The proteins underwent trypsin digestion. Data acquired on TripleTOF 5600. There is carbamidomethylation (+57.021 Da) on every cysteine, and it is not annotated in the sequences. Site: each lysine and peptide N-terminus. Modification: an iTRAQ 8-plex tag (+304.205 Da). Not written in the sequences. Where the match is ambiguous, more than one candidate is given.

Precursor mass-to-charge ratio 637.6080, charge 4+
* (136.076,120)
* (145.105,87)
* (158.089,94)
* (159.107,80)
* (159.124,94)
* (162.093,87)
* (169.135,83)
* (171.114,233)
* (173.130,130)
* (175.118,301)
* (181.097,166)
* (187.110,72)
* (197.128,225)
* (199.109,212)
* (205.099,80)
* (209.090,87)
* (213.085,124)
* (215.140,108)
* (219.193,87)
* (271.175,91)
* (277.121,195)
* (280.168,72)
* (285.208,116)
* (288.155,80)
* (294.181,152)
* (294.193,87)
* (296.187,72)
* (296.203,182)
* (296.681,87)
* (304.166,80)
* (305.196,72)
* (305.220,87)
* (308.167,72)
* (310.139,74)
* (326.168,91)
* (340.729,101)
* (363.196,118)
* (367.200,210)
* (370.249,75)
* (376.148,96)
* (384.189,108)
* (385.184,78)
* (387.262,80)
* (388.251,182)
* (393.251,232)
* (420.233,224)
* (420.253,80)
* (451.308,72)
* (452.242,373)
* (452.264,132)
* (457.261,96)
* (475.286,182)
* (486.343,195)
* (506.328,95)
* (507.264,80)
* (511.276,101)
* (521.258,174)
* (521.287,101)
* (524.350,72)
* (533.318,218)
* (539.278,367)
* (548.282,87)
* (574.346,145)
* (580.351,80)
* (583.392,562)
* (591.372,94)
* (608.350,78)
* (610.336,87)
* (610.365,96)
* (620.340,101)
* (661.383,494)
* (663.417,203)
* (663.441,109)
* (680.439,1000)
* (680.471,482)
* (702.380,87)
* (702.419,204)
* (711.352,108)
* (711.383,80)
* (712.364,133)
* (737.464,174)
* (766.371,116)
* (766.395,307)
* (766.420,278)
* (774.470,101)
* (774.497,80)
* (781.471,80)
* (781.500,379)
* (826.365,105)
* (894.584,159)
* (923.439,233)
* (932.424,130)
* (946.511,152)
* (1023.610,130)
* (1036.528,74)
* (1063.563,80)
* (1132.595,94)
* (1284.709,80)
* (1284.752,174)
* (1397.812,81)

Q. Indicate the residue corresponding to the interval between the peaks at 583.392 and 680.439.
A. Gap of 97.047 observed, consistent with residue mass 97.053 for proline (P).

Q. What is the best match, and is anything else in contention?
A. M(+15.99)SVQPTVSLGGFEITPPVVLR
Confidence: 99%

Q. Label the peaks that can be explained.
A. y(1) = 175.118, y(4) = 486.343, y(5) = 583.392, y(6) = 680.439, y(6)^2+ = 340.729, y(7) = 781.500, y(8) = 894.584, y(9) = 1023.610, y(12) = 1284.752, y(13) = 1397.812, b(1) = 452.242, b(2) = 539.278, b(4) = 766.395, b(7) = 1063.563, y(2)-NH3 = 271.175, y(3)-NH3 = 370.249, y(6)-NH3 = 663.417, b(3)-CH4SO = 574.346, b(3)-H2O = 620.340, b(6)-H2O = 946.511, b(8)-H2O = 1132.595, a(2) = 511.276, a(3) = 610.365, internal TVS = 288.155, internal PPV = 294.181, internal PPVV = 393.251